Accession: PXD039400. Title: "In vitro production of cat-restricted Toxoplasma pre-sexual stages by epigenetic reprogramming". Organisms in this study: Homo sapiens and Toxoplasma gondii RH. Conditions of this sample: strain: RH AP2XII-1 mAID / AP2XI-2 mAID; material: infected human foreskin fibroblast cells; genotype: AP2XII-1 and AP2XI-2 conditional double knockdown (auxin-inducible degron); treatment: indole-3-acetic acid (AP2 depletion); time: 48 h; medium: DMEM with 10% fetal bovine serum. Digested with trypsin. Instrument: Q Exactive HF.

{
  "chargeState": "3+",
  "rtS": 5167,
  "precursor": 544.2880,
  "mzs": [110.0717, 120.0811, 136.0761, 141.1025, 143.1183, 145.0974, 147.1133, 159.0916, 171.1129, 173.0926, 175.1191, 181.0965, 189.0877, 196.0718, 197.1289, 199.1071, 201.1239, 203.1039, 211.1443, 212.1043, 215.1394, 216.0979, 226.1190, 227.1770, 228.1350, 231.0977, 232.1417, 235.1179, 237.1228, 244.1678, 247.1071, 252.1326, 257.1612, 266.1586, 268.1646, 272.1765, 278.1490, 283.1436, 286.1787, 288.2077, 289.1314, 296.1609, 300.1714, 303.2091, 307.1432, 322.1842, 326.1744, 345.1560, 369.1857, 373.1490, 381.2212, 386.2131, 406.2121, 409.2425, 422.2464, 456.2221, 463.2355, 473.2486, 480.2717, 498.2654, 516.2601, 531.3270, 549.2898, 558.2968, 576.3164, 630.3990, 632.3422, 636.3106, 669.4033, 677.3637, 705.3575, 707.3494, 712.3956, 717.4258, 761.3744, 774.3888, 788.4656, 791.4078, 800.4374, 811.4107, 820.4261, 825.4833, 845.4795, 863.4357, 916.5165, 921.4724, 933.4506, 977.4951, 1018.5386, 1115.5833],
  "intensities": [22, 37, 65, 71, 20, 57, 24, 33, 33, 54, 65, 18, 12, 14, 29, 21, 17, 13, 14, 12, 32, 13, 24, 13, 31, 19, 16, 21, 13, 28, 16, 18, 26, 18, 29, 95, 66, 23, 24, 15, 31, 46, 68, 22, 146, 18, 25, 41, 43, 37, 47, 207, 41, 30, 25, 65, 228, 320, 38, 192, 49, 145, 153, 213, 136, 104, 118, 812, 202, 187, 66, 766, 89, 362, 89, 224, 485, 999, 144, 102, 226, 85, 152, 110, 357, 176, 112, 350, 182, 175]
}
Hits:
1) TALTEPPTLAYSPNR | 99%
PTMs: none; Molecular formula: C72H115N19O24; Matched intensity: 40%; Cleavages seen: 11 of 14; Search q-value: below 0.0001; Observed mass: 1629.842 Da
Identified fragments: 175.1191 -> y1; 386.2131 -> y3; 473.2486 -> y4; 237.1228 -> y4++; 636.3106 -> y5; 707.3494 -> y6; 820.4261 -> y7; 921.4724 -> y8; 1018.5386 -> y9; 1115.5833 -> y10; 558.2968 -> y10++; 173.0926 -> b2; 286.1787 -> b3; 516.2601 -> b5; 811.4107 -> b8; 369.1857 -> y3-NH3; 456.2221 -> y4-NH3; 549.2898 -> y10-H2O++; 268.1646 -> b3-H2O; 498.2654 -> b5-H2O; 145.0974 -> a2; 278.1490 -> internal-PPT-H2O; 296.1609 -> internal-PPT; 409.2425 -> internal-PPTL; 136.0761 -> immonium Y